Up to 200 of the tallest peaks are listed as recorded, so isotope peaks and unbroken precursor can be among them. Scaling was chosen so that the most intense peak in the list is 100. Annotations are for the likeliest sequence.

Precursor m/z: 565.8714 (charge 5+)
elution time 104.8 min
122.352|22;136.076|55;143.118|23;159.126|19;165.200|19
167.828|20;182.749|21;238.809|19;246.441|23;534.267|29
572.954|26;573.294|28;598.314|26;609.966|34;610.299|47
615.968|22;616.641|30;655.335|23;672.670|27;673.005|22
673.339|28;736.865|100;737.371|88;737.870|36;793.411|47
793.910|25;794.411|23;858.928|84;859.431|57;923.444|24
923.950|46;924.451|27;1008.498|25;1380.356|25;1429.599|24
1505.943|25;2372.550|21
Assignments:
* 534.267 = y8^2
* 598.314 = y9^2
* 655.335 = y10^2
* 736.865 = y11^2
* 793.411 = y12^2
* 858.928 = y13^2
* 572.954 = y13^3
* 923.444 = y14^2
* 615.968 = y14^3
* 1008.498 = y16^2
* 672.670 = y16^3
* 136.076 = imm Y
* 573.294 = y13^3 13C
* 673.005 = y16^3 13C
* 673.339 = y16^3 13C2
* 737.371 = y11^2 13C
* 737.870 = y11^2 13C2
* 793.910 = y12^2 13C
* 794.411 = y12^2 13C2
* 859.431 = y13^2 13C
* 923.950 = y14^2 13C
* 924.451 = y14^2 13C2
Candidate peptides:
- DC(cam)KAYATGLEMLYNKMWQRYARG - probable, 90%
Modified residues: carbamidomethylation on C2
Precursor mass error: -1.5 ppm
Explained intensity: 70%
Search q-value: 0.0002
Measured neutral mass: 2824.321 Da
Order not fixed by the main ion series: D1-T7, G8-L9, M16-G23

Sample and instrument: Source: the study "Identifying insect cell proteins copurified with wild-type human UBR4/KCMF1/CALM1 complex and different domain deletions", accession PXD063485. The sample comes from Trichoplusia ni. Experimental condition: strain: High Five cells; material: purified recombinant human UBR4/KCMF1/CALM1 complex with copurified insect proteins; extract: HisTrap affinity and size-exclusion purification. Digestion of the proteins employed Asp-N. MS/MS on Orbitrap Exploris 480, fragmentation by HCD.